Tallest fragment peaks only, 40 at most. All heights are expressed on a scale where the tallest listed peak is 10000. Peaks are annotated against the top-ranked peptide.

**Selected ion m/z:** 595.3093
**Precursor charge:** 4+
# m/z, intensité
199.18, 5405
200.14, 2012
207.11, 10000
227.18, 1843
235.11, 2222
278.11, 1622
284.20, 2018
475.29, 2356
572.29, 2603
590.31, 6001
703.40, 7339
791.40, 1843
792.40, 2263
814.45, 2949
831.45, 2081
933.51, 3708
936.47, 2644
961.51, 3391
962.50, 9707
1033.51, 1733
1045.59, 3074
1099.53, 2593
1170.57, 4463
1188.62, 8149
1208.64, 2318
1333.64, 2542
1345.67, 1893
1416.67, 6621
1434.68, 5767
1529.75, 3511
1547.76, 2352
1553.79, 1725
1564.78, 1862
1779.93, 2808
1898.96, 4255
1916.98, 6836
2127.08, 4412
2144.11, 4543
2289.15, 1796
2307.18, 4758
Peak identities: a2+ = 207.11, b2+ = 235.11, internal YN = 278.11, y4+ = 475.29, y5+ = 590.31, y6+ = 703.40, y7+ = 831.45, b9+ = 1033.51, y9+ = 1045.59, b10+ = 1170.57, y10+ = 1208.64, b11+ = 1333.64, b12-H2O+ = 1416.67, b12+ = 1434.68, b13-H2O+ = 1529.75, b13+ = 1547.76, y15+ = 1779.93, y16+ = 1916.98, y18-NH3+ = 2127.08, y18+ = 2144.11, y19-H2O+ = 2289.15, y19+ = 2307.18
Putative peptide: AYNIHTYAVHYTLQLDNTIK - high, 99%
Intensity explained: 59%; Cleavages seen: 12 of 19; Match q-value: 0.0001; Order taken from the database: N3-I4, T6-V9, N17-K20

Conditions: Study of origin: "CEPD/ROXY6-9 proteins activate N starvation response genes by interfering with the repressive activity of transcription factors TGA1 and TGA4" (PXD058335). Taxonomy: Arabidopsis thaliana. Recorded for this sample: strain: Col-0; material: root; treatment: biotin 150 µM, 1 h; extract: streptavidin pull-down of biotinylated proteins. The proteins had been digested by trypsin. The instrument used was Q Exactive HF. Note that fragments of known charge are reported as if singly charged.